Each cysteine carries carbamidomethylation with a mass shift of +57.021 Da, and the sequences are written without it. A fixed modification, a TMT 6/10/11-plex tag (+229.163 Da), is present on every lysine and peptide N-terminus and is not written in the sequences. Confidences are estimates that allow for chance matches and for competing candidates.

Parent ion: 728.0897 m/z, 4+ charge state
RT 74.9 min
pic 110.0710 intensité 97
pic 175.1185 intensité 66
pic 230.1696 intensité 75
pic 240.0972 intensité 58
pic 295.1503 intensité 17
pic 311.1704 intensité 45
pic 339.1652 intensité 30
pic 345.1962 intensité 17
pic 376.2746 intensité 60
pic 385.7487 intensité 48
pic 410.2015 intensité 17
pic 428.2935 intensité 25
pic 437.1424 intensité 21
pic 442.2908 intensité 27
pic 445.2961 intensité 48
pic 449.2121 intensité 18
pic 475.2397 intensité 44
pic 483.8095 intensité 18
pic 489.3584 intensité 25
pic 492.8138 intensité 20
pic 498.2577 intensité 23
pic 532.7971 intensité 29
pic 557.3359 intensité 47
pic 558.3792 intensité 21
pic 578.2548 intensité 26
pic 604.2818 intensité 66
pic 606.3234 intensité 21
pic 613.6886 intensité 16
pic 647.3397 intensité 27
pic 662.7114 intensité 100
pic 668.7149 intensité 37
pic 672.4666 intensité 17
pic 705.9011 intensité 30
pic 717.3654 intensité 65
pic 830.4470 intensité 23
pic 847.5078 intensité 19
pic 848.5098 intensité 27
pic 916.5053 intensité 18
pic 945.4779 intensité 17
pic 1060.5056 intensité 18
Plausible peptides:
- KNS[+79.9663]ITEIS[+79.9663]DNEDDLLEYHR [98%]
Mods: phosphorylation on S3 and phosphorylation on S8
Monoisotopic mass: 2908.3299 Da
Explained intensity: 48%
Bond coverage: 8 of 18
Protein: Pleckstrin homology-like domain family B member 1 (PHLDB1, Q86UU1)
Observed mass: 2908.330 Da
Peaks accounted for:
pic 110.0710 intensité 97 [imm H]
pic 175.1185 intensité 66 [y1]
pic 230.1696 intensité 75 [cleaved tag]
pic 240.0972 intensité 58 [?]
pic 295.1503 intensité 17 [y2-NH3]
pic 311.1704 intensité 45 [?]
pic 339.1652 intensité 30 [?]
pic 345.1962 intensité 17 [?]
pic 376.2746 intensité 60 [?]
pic 385.7487 intensité 48 [b3-H3PO4^2+]
pic 410.2015 intensité 17 [?]
pic 428.2935 intensité 25 [?]
pic 437.1424 intensité 21 [?]
pic 442.2908 intensité 27 [b4-H3PO4^2+]
pic 445.2961 intensité 48 [?]
pic 449.2121 intensité 18 [?]
pic 475.2397 intensité 44 [y3]
pic 483.8095 intensité 18 [?]
pic 489.3584 intensité 25 [?]
pic 492.8138 intensité 20 [b5-H3PO4^2+]
pic 498.2577 intensité 23 [?]
pic 532.7971 intensité 29 [b5-H2O^2+]
pic 557.3359 intensité 47 [b6-H3PO4^2+]
pic 558.3792 intensité 21 [?]
pic 578.2548 intensité 26 [?]
pic 604.2818 intensité 66 [y4]
pic 606.3234 intensité 21 [b6^2+]
pic 613.6886 intensité 16 [?]
pic 647.3397 intensité 27 [?]
pic 662.7114 intensité 100 [?]
pic 668.7149 intensité 37 [?]
pic 672.4666 intensité 17 [?]
pic 705.9011 intensité 30 [?]
pic 717.3654 intensité 65 [y5]
pic 830.4470 intensité 23 [y6]
pic 847.5078 intensité 19 [?]
pic 848.5098 intensité 27 [?]
pic 916.5053 intensité 18 [?]
pic 945.4779 intensité 17 [y7]
pic 1060.5056 intensité 18 [y8]

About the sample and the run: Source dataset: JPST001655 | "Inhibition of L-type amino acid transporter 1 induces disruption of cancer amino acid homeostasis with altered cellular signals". The sample derives from Homo sapiens. The sample: material: biliary tract cancer cells; strain: KKU-100; time: 15 min; extract: Fe(III)-IMAC phosphopeptide enrichment. enzyme=trypsin. Measured on Q Exactive.